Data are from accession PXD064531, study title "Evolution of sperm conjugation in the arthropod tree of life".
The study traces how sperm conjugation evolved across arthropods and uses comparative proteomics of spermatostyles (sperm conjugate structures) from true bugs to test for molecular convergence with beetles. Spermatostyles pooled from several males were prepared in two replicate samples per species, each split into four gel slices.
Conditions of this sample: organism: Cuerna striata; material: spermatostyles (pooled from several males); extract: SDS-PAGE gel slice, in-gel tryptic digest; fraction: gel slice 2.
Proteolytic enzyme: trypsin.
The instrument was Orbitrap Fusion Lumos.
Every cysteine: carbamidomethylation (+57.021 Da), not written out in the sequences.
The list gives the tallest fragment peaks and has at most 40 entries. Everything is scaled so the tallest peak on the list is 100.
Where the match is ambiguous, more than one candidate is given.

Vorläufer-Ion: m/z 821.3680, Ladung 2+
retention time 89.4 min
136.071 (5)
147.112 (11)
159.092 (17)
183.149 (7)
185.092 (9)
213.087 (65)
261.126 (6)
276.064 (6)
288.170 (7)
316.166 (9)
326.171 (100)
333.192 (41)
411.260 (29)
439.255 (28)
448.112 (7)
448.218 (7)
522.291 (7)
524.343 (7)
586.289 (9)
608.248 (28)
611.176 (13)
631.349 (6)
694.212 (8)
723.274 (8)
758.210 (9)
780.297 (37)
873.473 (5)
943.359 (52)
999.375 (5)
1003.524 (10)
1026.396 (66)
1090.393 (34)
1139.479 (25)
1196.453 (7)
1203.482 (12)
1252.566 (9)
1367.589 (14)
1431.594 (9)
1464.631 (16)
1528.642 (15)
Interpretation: IPDLIM(ox)YGDCDWK (prob. 0.99)
Modifications: oxidation on M6
Elemental formula: C73H108N16O23S2
Theoretical neutral mass: 1640.7215 Da
Error: -0.0 ppm
Intensity explained: 86%
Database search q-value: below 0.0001
Precursor neutral mass: 1640.721 Da
Order taken from the database: none
Ion assignments: 147.11 (y(1)); 333.19 (y(2)); 448.22 (y(3)); 608.25 (y(4)); 723.27 (y(5)); 780.30 (y(6)); 943.36 (y(7)); 1090.39 (y(8)); 1203.48 (y(9)); 1431.59 (y(11)); 1528.64 (y(12)); 326.17 (b(3)); 439.26 (b(4)); 316.17 (y(2)-NH3); 1026.40 (y(8)-CH4SO); 1139.48 (y(9)-CH4SO); 1252.57 (y(10)-CH4SO); 1367.59 (y(11)-CH4SO); 183.15 (a(2)); 411.26 (a(4)); 185.09 (int PD-CO); 213.09 (int PD); 261.13 (int IM(ox)); 276.06 (int DC); 448.11 (int GDCD); 586.29 (int PDLIM(ox)); 159.09 (imm(W))